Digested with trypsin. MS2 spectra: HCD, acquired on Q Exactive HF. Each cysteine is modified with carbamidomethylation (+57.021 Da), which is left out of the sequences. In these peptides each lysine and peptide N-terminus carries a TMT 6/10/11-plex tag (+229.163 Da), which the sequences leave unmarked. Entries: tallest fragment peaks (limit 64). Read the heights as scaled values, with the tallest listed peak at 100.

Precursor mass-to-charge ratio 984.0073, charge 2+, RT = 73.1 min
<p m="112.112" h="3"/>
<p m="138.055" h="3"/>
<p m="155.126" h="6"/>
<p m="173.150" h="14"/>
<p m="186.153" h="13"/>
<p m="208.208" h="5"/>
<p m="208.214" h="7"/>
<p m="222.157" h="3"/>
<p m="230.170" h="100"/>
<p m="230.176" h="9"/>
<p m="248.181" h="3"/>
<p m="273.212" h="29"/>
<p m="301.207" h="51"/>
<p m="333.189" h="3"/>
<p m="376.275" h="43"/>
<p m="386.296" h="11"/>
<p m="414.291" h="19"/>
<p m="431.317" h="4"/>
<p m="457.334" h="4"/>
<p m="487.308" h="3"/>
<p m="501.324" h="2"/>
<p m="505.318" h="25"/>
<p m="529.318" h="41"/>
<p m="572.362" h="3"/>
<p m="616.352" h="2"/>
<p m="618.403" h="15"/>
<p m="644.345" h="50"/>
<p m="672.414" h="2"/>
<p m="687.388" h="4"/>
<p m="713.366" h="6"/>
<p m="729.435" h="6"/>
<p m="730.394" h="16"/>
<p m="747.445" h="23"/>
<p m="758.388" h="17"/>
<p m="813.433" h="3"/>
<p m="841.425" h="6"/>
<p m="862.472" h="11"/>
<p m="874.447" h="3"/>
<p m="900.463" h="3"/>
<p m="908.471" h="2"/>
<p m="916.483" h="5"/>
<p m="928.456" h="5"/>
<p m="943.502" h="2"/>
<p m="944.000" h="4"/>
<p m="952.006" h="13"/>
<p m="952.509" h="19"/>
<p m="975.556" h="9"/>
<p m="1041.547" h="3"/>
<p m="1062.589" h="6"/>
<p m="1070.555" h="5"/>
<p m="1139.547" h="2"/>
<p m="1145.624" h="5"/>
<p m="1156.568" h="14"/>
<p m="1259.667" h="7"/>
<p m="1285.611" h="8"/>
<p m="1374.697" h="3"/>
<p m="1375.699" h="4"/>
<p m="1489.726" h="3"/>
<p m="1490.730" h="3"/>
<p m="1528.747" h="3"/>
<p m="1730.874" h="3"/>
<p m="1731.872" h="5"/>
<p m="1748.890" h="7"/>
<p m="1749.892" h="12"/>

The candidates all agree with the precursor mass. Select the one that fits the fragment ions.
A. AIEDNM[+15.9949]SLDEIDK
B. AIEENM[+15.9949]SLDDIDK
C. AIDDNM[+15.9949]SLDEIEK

Answer: C (AIDDNM[+15.9949]SLDEIEK).

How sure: 99%
Identified fragments:
m/z 230.170: cleaved tag
m/z 273.212: a1
m/z 301.207: b1
m/z 376.275: y1
m/z 386.296: a2
m/z 414.291: b2
m/z 487.308: y2-H2O
m/z 501.324: a3
m/z 505.318: y2
m/z 529.318: b3
m/z 616.352: a4
m/z 618.403: y3
m/z 644.345: b4
m/z 729.435: y4-H2O
m/z 730.394: a5
m/z 747.445: y4
m/z 758.388: b5
m/z 841.425: b6-CH4SO
m/z 862.472: y5
m/z 928.456: b7-CH4SO
m/z 952.006: parent-CH4SO++
m/z 952.509: parent-CH4SO++ 13C
m/z 975.556: y6
m/z 1041.547: b8-CH4SO
m/z 1062.589: y7
m/z 1145.624: y8-CH4SO
m/z 1156.568: b9-CH4SO
m/z 1259.667: y9-CH4SO
m/z 1285.611: b10-CH4SO
m/z 1374.697: y10-CH4SO
m/z 1375.699: y10-CH4SO 13C
m/z 1489.726: y11-CH4SO
m/z 1490.730: y11-CH4SO 13C